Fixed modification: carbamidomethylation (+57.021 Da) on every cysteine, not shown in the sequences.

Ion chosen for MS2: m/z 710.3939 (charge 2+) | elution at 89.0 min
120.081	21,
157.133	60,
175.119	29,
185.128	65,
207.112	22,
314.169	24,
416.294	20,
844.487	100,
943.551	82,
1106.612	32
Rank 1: ALEYVALEDLKR
Assignment confidence: almost certain, 99%
Error: -2.6 ppm
Backbone bonds with an ion: 6 of 11
From protein: DUF2237 domain-containing protein (CHLRE_15g641600v5, A0A2K3CWU8)
Protein positions: 128-139
Organism: Chlamydomonas reinhardtii
Precursor neutral mass: 1418.773 Da
Order taken from the database: A1-L2, A6-D9, L10-K11
Matched peaks: [(157.133, "a2"), (175.119, "y1"), (185.128, "b2"), (314.169, "b3"), (416.294, "y3"), (844.487, "y7"), (943.551, "y8"), (1106.612, "y9")]

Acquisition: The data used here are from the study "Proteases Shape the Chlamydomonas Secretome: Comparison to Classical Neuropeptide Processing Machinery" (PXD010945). The sample analysed here came from Chlamydomonas reinhardtii. Digestion: trypsin. The mass spectrometer was Orbitrap Fusion.